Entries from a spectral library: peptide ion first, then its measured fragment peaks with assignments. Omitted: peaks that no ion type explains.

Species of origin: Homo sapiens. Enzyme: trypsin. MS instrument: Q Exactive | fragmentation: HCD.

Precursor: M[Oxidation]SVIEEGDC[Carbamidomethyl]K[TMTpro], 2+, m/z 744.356
102.055 : 2% "Imm-E"
159.113 : 2% "int. SV-CO"
171.077 : 11% "b2-CH4SO"
185.165 : 8% "int. VI-CO"
187.108 : 2% "int. SV"
207.080 : 14% "a2"
213.160 : 4% "int. VI"
215.139 : 4% "int. IE-CO"
217.064 : 7% "b2-H2O"
231.098 : 2% "int. EE-CO"
235.075 : 71% "b2"
241.082 : 2% "int. EE-H2O"
243.134 : 7% "int. IE"
259.093 : 3% "int. EE"
270.145 : 28% "b3-CH4SO"
300.192 : 2% "int. SVI"
305.214 : 10% "tag ion"
306.148 : 12% "a3"
316.133 : 21% "b3-H2O"
334.143 : 100% "b3"
372.177 : 2% "int. IEE"
383.229 : 2% "b4-CH4SO"
419.232 : 4% "a4"
447.228 : 5% "b4"
451.320 : 23% "y1"
611.351 : 34% "y2"
726.378 : 11% "y3"
783.399 : 35% "y4"
894.433 : 7% "y5-H2O"
912.442 : 21% "y5"
1023.475 : 9% "y6-H2O"
1041.485 : 19% "y6"
1154.568 : 13% "y7"
Certainty: 99%

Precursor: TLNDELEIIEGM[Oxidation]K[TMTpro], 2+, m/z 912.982
102.055 : 15% "Imm-E"
187.144 : 92% "a2"
197.128 : 16% "b2-H2O"
215.139 : 62% "b2"
305.214 : 22% "tag ion"
329.182 : 11% "b3"
343.161 : 18% "int. LND"
356.217 : 8% "int. LEI"
358.160 : 17% "int. DEL"
359.119 : 66% "int. NDE"
372.176 : 11% "int. ELE"
426.197 : 16% "b4-H2O"
427.182 : 22% "b4-NH3"
444.209 : 27% "b4"
451.320 : 73% "y1"
472.203 : 31% "int. LNDE"
487.203 : 12% "int. DELE"
534.357 : 25% "y2-CH4SO"
555.240 : 25% "b5-H2O"
556.222 : 15% "b5-NH3"
573.251 : 23% "b5"
591.378 : 100% "y3-CH4SO"
598.355 : 14% "y2"
655.376 : 61% "y3"
668.325 : 13% "b6-H2O"
669.308 : 11% "b6-NH3"
686.334 : 10% "b6"
720.420 : 81% "y4-CH4SO"
766.408 : 10% "y4-H2O"
784.419 : 49% "y4"
797.367 : 13% "b7-H2O"
798.353 : 9% "b7-NH3"
815.378 : 9% "b7"
833.504 : 85% "y5-CH4SO"
897.503 : 43% "y5"
946.589 : 35% "y6-CH4SO"
1010.587 : 15% "y6"
1075.631 : 23% "y7-CH4SO"
1139.630 : 9% "y7"
Certainty: 99%